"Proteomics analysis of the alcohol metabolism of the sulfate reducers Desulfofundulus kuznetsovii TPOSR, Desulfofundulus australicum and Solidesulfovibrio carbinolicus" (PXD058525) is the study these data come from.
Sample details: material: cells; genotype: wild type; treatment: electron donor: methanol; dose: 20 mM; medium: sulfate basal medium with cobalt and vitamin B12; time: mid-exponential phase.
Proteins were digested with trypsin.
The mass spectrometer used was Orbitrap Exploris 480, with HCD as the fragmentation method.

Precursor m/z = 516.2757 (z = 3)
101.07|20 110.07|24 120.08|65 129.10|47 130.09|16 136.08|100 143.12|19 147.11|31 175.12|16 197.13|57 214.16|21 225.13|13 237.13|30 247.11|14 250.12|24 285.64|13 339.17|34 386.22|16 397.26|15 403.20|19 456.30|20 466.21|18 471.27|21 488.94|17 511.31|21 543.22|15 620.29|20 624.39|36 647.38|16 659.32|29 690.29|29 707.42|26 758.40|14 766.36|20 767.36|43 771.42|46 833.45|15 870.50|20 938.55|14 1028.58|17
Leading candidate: QLNYSAVM[Oxidation]LNHLK (very high)
Molecular formula: C68H111N19O20S
Theoretical neutral mass: 1545.7973 Da
Precursor mass error: +5.1 ppm
Intensity explained: 52%
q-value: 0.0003
Neutral mass: 1545.805 Da
Order not shown by the fragments: Q1-S5, H11-L12
Assigned peaks: 101.07 [a1+], 110.07 [immonium H], 129.10 [y1-H2O+], 130.09 [y1-NH3+], 136.08 [immonium Y], 147.11 [y1+], 214.16 [a2+], 225.13 [b2-NH3+], 339.17 [b3-NH3+], 386.22 [y6++], 397.26 [y3+], 471.27 [y8++], 511.31 [y4+], 624.39 [y5+], 659.32 [b6-H2O+], 707.42 [y6-CH4SO+], 758.40 [b7-H2O+], 771.42 [y6+], 870.50 [y7+]